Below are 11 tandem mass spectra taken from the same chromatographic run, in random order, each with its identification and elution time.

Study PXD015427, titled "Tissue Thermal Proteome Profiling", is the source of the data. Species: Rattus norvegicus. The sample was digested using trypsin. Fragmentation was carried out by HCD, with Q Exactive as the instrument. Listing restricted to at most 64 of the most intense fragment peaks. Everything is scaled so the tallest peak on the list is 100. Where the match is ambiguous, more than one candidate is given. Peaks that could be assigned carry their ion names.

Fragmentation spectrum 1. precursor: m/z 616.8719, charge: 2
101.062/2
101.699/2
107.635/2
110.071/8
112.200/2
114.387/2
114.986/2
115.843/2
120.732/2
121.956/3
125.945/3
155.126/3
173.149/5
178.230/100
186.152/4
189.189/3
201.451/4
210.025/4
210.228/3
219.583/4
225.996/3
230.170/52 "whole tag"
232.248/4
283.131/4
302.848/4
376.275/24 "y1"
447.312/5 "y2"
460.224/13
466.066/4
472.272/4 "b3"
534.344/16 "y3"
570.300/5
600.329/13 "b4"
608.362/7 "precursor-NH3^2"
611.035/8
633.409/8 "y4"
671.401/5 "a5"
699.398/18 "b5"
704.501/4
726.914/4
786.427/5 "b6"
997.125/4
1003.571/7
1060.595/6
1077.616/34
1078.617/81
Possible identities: {"[+229.1629]-GGQQVSAK[+229.1629]": "very strong"}
tR = 18.6 min

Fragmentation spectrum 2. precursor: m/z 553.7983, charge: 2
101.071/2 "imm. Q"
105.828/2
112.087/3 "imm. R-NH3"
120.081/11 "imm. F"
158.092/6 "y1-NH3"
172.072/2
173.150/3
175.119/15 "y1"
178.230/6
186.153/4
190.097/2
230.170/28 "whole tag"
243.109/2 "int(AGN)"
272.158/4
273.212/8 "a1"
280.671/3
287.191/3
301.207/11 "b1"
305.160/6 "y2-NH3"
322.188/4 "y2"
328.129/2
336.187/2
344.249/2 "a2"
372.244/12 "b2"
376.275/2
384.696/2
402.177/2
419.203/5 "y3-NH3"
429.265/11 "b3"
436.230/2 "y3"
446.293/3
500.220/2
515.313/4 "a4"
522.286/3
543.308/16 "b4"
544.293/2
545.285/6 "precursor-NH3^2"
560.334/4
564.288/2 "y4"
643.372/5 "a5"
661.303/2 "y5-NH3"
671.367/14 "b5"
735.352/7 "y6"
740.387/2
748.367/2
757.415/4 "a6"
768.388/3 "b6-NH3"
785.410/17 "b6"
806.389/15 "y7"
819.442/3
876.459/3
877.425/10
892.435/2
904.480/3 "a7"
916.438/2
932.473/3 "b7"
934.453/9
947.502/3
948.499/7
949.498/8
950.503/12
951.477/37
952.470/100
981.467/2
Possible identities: {"[+229.1629]-AAGNQNFR": "very strong"}
tR = 18.0 min

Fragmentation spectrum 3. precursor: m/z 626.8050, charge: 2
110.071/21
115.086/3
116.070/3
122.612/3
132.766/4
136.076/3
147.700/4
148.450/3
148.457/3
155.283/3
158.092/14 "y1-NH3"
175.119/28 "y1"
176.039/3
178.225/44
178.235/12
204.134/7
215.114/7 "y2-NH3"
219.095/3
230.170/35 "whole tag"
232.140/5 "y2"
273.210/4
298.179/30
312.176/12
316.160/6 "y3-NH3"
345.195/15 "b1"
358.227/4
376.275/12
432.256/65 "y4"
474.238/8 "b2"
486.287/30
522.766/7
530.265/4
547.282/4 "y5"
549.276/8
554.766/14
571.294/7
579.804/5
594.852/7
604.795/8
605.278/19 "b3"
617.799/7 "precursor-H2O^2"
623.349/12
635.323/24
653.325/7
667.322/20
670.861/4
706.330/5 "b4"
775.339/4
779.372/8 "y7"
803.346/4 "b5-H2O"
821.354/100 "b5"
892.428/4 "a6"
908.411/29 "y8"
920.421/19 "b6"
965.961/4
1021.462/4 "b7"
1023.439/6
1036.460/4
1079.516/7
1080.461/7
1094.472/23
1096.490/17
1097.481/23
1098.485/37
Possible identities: {"[+229.1629]-DEMTDVTGR": "very strong"}
tR = 24.8 min

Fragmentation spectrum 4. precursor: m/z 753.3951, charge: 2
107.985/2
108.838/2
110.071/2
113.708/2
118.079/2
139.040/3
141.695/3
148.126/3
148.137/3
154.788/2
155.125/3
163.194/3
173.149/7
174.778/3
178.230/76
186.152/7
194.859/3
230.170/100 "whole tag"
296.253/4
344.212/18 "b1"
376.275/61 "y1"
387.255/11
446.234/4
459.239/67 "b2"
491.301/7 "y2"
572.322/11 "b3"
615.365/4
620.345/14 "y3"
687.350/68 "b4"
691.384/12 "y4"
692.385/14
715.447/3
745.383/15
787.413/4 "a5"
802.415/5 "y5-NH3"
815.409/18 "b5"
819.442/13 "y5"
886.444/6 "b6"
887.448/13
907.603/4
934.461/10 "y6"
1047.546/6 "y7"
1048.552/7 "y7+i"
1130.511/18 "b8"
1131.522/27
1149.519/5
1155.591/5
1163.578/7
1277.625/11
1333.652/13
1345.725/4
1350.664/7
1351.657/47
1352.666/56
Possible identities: {"[+229.1629]-NDLDQAEDK[+229.1629]": "very strong"}
tR = 25.0 min

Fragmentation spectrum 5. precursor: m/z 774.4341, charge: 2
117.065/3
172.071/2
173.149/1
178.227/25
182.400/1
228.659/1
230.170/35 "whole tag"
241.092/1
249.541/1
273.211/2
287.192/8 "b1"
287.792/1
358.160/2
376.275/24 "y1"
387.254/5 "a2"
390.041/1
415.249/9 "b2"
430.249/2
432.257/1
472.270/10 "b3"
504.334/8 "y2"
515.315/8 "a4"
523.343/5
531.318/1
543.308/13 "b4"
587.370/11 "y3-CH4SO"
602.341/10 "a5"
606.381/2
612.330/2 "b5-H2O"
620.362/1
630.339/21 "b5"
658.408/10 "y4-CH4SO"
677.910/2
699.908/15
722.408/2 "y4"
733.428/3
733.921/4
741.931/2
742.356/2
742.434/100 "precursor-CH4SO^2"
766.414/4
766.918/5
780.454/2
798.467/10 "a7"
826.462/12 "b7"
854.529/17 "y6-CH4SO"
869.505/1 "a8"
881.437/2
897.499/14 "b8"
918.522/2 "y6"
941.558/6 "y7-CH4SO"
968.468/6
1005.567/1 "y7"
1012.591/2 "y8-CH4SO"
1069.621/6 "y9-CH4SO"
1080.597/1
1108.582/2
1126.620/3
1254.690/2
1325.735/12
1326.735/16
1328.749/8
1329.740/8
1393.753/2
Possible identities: {"[+229.1629]-GQGASPVAM[+15.9949]QK[+229.1629]": "very strong"}
tR = 21.8 min

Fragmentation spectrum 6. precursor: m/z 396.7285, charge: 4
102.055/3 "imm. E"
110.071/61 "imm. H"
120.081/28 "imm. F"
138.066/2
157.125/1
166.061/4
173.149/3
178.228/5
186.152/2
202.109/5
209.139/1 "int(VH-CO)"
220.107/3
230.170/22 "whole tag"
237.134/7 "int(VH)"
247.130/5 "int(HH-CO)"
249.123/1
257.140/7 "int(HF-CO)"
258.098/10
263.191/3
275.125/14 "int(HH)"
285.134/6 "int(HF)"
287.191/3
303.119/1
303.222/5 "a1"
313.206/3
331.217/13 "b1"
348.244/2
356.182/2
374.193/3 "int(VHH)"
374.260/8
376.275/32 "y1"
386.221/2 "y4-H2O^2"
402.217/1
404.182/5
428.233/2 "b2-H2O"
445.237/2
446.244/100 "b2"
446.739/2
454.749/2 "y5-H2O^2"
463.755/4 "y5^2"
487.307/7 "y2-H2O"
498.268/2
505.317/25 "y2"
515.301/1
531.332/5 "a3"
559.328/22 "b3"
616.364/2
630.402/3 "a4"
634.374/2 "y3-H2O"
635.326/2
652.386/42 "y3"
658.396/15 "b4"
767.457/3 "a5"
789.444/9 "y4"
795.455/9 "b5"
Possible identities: {"[+229.1629]-TDLVHHFEK[+229.1629]": "very strong"}
tR = 33.2 min

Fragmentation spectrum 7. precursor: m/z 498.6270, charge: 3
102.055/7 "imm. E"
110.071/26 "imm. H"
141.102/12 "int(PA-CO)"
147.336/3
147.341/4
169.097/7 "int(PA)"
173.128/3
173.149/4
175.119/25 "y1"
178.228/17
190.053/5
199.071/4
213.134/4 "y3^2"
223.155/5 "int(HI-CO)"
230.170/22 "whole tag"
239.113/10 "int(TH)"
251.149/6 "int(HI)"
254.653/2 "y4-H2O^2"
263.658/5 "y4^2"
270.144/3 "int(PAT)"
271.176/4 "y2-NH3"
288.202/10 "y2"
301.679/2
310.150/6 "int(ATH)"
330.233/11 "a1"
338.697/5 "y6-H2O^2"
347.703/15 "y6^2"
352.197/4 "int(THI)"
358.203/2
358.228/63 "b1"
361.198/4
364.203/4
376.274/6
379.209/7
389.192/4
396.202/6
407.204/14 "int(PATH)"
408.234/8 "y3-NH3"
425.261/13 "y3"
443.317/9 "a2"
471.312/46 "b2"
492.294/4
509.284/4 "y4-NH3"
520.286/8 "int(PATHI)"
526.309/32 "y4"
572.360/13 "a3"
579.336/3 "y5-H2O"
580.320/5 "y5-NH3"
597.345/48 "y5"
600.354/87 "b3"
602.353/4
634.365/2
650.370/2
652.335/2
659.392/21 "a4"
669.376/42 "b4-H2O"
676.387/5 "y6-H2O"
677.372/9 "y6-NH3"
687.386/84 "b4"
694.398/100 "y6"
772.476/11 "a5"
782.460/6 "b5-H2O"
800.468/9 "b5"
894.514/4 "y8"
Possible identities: {"[+229.1629]-QLESLPATHIR": "very strong"}
tR = 33.6 min

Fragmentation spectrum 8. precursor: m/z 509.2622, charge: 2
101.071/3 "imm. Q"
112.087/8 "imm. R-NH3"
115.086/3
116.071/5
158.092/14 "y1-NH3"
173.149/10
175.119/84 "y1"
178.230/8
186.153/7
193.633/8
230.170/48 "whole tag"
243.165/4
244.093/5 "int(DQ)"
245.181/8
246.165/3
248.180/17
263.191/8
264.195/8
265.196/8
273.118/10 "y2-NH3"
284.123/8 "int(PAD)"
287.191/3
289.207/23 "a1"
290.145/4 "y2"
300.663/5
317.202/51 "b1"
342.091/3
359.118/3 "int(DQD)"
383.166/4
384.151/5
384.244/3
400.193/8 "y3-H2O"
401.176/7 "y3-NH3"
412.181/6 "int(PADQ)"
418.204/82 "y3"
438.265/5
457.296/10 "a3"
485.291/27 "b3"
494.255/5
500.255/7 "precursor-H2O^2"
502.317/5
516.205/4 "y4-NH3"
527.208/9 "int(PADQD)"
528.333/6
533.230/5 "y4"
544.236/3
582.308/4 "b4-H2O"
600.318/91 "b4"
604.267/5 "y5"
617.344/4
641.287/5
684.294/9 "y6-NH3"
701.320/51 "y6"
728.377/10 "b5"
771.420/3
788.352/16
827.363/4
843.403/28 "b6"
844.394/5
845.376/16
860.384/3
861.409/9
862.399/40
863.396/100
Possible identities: {"[+229.1629]-SPADQDR": "very strong"}
tR = 14.7 min

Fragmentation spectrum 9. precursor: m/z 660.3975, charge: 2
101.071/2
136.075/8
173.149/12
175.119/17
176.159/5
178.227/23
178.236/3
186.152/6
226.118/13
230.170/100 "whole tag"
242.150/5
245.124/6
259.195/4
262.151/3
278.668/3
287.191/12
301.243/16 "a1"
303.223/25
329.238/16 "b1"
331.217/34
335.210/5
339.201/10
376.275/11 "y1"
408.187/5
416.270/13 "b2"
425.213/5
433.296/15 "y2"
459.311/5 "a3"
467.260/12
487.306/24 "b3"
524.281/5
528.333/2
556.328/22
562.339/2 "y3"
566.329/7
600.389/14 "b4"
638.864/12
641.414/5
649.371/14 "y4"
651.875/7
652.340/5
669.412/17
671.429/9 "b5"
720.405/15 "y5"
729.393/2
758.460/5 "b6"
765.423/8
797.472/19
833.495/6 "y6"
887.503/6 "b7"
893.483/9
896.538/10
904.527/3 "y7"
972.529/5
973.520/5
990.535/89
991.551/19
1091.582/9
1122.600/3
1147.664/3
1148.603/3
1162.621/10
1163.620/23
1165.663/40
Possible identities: {"[+229.1629]-VSAIASEGK[+229.1629]": "very strong"}
Probably co-isolated: [+229.1629]-TPQIQVYSR (2+), giving 175.119 y1; 262.151 y2; 425.213 y3; 524.281 y4; 556.328 b3; 652.340 y5; 669.412 b4; 765.423 y6; 797.472 b5; 893.483 y7; 896.538 b6; 990.535 y8
tR = 32.3 min

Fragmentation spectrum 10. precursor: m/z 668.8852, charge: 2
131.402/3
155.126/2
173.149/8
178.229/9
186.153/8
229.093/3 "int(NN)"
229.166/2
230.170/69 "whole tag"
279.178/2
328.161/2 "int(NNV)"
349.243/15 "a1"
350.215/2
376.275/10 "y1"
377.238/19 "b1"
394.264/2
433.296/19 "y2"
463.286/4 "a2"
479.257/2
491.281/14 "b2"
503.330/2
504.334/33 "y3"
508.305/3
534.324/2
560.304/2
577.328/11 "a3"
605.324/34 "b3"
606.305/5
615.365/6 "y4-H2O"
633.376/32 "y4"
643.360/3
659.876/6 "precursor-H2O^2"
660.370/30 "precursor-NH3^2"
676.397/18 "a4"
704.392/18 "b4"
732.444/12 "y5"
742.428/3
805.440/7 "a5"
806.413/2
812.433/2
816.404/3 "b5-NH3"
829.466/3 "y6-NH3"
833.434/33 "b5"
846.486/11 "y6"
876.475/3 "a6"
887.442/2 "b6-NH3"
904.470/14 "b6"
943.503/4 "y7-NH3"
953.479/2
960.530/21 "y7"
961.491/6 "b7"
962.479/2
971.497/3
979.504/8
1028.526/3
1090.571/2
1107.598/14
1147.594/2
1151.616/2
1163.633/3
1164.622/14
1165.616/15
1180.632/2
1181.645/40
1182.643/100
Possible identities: {"[+229.1629]-FNNVEAGK[+229.1629]": "very strong"}
tR = 31.5 min

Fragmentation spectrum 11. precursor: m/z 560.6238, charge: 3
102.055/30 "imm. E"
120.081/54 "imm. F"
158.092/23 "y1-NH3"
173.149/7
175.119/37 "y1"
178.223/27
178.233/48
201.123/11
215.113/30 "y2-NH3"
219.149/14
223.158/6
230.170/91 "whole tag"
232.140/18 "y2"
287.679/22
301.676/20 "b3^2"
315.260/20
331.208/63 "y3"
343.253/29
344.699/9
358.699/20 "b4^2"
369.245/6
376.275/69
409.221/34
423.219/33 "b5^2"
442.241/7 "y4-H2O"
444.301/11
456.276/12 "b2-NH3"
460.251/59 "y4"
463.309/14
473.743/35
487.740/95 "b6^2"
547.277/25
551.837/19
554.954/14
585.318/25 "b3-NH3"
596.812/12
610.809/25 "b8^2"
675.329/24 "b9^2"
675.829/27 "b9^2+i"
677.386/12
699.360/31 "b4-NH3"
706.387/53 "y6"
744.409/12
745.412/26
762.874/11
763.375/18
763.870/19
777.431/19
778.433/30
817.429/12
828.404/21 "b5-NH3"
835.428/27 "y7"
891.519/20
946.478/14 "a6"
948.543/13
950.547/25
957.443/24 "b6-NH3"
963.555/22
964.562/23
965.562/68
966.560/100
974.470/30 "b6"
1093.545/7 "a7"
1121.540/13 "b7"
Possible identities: {"[+229.1629]-RSENEEFVEVGR": "very strong"}
tR = 25.9 min